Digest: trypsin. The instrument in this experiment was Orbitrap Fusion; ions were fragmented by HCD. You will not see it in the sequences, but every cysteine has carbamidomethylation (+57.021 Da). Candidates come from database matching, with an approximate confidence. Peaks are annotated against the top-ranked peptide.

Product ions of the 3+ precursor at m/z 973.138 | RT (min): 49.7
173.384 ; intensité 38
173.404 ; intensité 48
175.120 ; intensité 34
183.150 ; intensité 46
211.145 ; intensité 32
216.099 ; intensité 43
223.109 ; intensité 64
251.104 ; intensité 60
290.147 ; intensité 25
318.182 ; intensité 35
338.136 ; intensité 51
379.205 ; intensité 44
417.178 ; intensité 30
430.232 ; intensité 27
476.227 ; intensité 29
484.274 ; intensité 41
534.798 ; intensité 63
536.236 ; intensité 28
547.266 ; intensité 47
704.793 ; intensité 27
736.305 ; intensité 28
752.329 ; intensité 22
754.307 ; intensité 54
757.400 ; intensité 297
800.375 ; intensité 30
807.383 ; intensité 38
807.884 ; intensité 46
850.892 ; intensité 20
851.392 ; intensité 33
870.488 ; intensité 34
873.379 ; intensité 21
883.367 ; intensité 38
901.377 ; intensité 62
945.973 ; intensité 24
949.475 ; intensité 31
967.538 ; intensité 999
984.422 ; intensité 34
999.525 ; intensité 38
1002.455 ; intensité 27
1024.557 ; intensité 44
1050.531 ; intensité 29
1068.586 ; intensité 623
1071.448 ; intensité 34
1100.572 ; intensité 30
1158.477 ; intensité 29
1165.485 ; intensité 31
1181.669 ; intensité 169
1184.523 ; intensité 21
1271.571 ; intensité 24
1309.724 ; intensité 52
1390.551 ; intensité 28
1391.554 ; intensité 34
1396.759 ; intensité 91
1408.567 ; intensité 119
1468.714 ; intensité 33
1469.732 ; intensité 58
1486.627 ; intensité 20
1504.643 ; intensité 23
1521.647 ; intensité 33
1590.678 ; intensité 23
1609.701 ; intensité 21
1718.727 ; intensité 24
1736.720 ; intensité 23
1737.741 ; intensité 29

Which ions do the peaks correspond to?
175.120 [y1 +R], 290.147 [y2 +D], 476.227 [y3 +W], 547.266 [y4 +A], 757.400 [y6 +PI], 379.205 [y6(2+)], 870.488 [y7 +L], 967.538 [y8 +P], 484.274 [y8(2+)], 1068.586 [y9 +T], 534.798 [y9(2+)], 1181.669 [y10 +I], 1309.724 [y11 +Q], 1396.759 [y12 +S], 251.104 [b2 +SY], 338.136 [b3 +S], 536.236 [b5 +PT], 754.307 [b6 +W[+31.9898]], 901.377 [b7 +F], 1165.485 [b9 +TY], 1408.567 [b11 +NE], 1521.647 [b12 +L], 417.178 [b4-H2O], 883.367 [b7-H2O], 984.422 [b8-H2O], 1390.551 [b11-H2O], 1391.554 [b11-NH3], 1504.643 [b12-NH3], 1590.678 [b13-H2O], 1718.727 [b14-H2O], 223.109 [a2], 873.379 [a7], 183.150 [int(PL-CO)], 211.145 [int(PL)], 216.099 [int(SQ)], 430.232 [int(SQIT)]

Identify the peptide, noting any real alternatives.
SYSPTW[+31.9898]FTYNELSQITPLPIAWDR [very likely]

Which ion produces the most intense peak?
What appears at m/z 967.538 is y8, namely the last 8 residues (PLPIAWDR), charge 1+.

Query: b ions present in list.
b2, b3, b5, b6, b7, b9, b11 and b12.